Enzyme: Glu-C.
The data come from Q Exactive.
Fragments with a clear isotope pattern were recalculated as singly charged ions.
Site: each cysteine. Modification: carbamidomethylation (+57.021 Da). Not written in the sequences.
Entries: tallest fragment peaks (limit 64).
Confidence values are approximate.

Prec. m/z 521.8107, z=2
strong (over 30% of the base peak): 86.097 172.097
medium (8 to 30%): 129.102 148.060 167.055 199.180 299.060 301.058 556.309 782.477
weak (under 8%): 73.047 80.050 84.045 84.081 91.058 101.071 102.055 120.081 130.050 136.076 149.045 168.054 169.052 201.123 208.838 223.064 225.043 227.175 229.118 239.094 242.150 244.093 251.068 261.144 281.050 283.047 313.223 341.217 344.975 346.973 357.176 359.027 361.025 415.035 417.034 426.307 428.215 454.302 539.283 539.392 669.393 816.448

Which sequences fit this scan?
LIKALQDLE (confidence 99%)

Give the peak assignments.
ion	m/z
imm(E-18)	84.045
imm(K-17)	84.081
imm(L/I)	86.097
imm(Q)	101.071
imm(E)	102.055
y1-18	130.050
y1	148.060
a2	199.180
b2	227.175
y2	261.144
int. IKA	313.223
int. LQD	357.176
b4	426.307
int. ALQD	428.215
b5	539.392
b7	782.477
y7	816.448

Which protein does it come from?
Regulation of nuclear pre-mRNA domain-containing protein 1B (RPRD1B, Q9NQG5), residues 180 to 188.

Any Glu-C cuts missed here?
No missed cleavages.